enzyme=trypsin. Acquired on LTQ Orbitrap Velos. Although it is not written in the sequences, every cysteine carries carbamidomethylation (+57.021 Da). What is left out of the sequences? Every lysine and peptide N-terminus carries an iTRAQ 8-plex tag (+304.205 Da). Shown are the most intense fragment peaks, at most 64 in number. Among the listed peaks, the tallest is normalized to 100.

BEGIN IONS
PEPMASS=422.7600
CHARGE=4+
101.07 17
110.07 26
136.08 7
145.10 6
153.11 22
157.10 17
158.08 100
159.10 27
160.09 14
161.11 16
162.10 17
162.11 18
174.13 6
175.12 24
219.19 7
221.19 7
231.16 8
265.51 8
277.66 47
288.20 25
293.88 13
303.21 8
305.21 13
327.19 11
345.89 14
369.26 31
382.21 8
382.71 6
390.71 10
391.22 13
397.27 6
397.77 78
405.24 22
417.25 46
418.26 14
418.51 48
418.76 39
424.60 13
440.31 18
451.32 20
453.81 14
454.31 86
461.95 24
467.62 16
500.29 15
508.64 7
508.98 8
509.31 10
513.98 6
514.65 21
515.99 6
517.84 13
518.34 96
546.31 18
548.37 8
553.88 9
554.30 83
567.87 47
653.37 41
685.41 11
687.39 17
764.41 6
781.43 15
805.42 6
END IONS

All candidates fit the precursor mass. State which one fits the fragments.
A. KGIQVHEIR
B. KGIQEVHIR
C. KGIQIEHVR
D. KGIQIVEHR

A, peptide KGIQVHEIR. Matched b and y ions by option: 16 for A, 11 for B, 9 for C and 9 for D.

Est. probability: 90%
Ion assignments: 101.07 is imm. Q, 110.07 is imm. H, 175.12 is y1, 277.66 is y4++, 288.20 is y2, 327.19 is y5++, 369.26 is b1++, 382.21 is y6-H2O++, 382.71 is y6-NH3++, 391.22 is y6++, 397.77 is b2++, 417.25 is y3, 418.26 is parent-H2O++++, 418.51 is parent-NH3++++, 418.76 is parent-NH3++++ M+1, 424.60 is b6+++, 454.31 is b3++, 467.62 is b7+++, 518.34 is b4++, 554.30 is y4, 567.87 is b5++, 653.37 is y5, 764.41 is y6-NH3, 781.43 is y6